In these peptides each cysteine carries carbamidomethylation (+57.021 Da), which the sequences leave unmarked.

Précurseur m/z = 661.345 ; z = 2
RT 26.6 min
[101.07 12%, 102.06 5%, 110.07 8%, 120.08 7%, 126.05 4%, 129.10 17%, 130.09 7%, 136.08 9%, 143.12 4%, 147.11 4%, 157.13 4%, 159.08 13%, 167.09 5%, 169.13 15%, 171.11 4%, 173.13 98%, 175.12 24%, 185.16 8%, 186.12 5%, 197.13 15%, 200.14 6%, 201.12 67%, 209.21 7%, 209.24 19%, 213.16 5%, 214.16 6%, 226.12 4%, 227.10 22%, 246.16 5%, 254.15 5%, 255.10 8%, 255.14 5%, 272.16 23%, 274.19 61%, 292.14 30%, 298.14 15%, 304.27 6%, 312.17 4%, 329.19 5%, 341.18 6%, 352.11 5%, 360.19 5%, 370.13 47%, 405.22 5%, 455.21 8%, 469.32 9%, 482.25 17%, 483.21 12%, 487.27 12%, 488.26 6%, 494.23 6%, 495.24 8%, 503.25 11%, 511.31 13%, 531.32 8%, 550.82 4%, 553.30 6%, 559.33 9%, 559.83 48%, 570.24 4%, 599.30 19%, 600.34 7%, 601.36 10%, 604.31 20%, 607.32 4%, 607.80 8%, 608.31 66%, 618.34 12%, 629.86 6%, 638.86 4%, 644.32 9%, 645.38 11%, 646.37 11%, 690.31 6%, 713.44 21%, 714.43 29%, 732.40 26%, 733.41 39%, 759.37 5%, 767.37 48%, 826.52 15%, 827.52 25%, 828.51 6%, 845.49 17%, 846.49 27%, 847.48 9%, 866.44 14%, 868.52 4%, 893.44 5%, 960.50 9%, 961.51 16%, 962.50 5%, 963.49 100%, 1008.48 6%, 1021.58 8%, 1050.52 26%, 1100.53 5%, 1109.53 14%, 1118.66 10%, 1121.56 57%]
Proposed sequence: TVASPVYTGGDVR, secure, 99%
Modified residues: none | Chemical formula: C57H92N16O20 | Monoisotopic mass: 1320.6674 Da | Share of listed intensity explained: 38% | Bonds covered: 9 of 12 | Protein: Putative peptidase M16, alpha subunit (TGGT1_202680, A0A125YN38) | Species: Toxoplasma gondii | Residues whose order the peaks leave open: T1-V2, G9-D11
Explained peaks:
136.08,imm(Y)
173.13,a2
175.12,y1
201.12,b2
254.15,b3-H2O
272.16,b3
274.19,y2
341.18,b4-H2O
360.19,internal PVY
482.25,y9 2+
503.25,y5
604.31,y6
767.37,y7
866.44,y8
963.49,y9
1050.52,y10
1121.56,y11

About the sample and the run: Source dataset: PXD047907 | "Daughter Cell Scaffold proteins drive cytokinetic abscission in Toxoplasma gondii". Species: Toxoplasma gondii GT1. Recorded for this sample: material: tachyzoites. Peptides were produced with trypsin as the protease. For these measurements the instrument was Q Exactive.